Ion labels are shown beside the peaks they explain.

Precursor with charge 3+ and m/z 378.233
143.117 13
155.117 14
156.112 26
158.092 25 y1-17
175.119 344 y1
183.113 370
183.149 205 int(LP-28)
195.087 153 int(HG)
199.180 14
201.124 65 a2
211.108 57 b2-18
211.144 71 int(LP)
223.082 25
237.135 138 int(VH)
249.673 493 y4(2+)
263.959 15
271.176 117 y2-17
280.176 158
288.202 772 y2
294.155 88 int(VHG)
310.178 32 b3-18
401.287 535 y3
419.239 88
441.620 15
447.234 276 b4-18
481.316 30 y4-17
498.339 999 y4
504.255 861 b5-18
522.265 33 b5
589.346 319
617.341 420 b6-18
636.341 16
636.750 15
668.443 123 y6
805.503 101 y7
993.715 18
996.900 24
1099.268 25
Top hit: EVVHGLPIIR, 99%
Mods: none
Intensity explained: 84%
Bond coverage: 7 of 9
Organism: Caenorhabditis elegans
Residues whose order the peaks leave open: E1-V3

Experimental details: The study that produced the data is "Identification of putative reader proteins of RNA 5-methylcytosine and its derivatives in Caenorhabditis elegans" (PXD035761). The sample is from Caenorhabditis elegans. Conditions of this sample: material: whole worm lysate, RNA bait pulldown; time: gravid adult; medium: NGM plates with E. coli HB101. The proteins underwent trypsin digestion. The data come from Q Exactive. The software merged each recognised isotope cluster into one peak at charge 1.